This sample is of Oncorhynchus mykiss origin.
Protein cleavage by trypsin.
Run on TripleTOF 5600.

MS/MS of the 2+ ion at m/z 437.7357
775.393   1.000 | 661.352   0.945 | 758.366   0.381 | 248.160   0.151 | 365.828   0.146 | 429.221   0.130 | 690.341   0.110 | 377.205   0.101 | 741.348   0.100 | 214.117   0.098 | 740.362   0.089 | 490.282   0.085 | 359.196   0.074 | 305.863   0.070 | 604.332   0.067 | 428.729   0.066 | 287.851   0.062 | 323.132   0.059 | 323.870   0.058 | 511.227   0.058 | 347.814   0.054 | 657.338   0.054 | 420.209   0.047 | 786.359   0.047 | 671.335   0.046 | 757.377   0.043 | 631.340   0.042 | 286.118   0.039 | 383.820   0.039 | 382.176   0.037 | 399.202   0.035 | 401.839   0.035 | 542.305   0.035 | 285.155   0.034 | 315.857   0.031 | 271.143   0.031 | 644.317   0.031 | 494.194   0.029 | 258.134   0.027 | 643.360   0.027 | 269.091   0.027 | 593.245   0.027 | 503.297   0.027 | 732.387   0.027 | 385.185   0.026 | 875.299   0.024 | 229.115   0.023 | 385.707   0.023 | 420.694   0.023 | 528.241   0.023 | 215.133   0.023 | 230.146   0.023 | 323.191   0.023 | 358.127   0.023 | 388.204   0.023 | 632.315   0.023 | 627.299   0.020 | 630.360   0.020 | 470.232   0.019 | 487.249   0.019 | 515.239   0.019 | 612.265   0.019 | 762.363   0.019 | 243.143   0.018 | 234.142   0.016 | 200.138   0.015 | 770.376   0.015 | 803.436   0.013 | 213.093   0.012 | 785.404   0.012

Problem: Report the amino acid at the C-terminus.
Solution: K (lysine).

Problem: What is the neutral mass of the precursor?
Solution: It is 873.457 Da, since (m/z − 1.00728) × 2 gives that value.

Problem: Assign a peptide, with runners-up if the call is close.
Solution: VNGNLETK [99%]

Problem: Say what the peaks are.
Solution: 248.16 (y2), 377.21 (y3), 490.28 (y4), 604.33 (y5), 661.35 (y6), 775.39 (y7), 388.20 (y7++), 214.12 (b2), 271.14 (b3), 385.19 (b4), 627.30 (b6), 230.15 (y2-H2O), 359.20 (y3-H2O), 644.32 (y6-NH3), 757.38 (y7-H2O), 758.37 (y7-NH3), 243.14 (a3), 428.73 (precursor-H2O++), 429.22 (precursor-NH3++), 285.16 (internal GNL), 399.20 (internal NGNL)

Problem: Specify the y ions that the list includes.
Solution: y2, y3, y4, y5, y6 and y7.

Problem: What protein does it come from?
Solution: Sphingomyelin synthase-related protein 1 (GSONMT00048124001, A0A060XJZ3), residues 542 to 549; it is shared, with other genes numbering 5.

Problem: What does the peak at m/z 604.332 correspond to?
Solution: m/z 604.332 is y5: the last 5 residues (NLETK), charge 1+.

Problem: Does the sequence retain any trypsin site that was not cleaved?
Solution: Count: 0.